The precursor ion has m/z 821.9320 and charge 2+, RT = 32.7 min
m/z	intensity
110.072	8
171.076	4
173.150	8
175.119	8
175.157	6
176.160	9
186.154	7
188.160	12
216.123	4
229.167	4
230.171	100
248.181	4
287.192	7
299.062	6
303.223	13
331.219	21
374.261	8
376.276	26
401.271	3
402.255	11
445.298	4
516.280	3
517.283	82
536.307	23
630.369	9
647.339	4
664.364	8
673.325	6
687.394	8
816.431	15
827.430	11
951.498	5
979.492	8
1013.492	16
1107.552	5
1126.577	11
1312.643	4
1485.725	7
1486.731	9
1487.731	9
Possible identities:
  [TMT6plex]-TADIGEYQC[Carbamidomethyl]K[TMT6plex], probability 99%
Monoisotopic mass: 1641.8438 Da
Intensity explained: 75%
Bonds covered: 9 of 9
Protein: Titin (Ttn, A2ASS6)
Position in protein: 8351-8360
Taxon: Mus musculus
Fragment ions: [(230.171, "cleaved tag"), (517.283, "b3"), (376.276, "y1"), (536.307, "y2"), (331.219, "b1"), (1013.492, "y6"), (816.431, "b6"), (303.223, "a1"), (1126.577, "y7"), (827.430, "y4"), (402.255, "b2"), (630.369, "b4"), (687.394, "b5"), (664.364, "y3"), (979.492, "b7"), (374.261, "a2"), (1107.552, "b8"), (951.498, "a7"), (647.339, "y3-NH3"), (1312.643, "y9")]

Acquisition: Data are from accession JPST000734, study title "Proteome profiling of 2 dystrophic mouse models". Source species: Mus musculus. Sample conditions: strain: C57BL/6 background; material: tibialis anterior muscle; health: mixed: healthy and Duchenne muscular dystrophy models; time: 80 weeks of age; multiplexed genotypes: wild type, mdx, mdx52 (3 mice each); fraction: IEF fraction 39. Digestion enzyme: trypsin. Fragmentation was carried out by HCD, with Q Exactive as the instrument.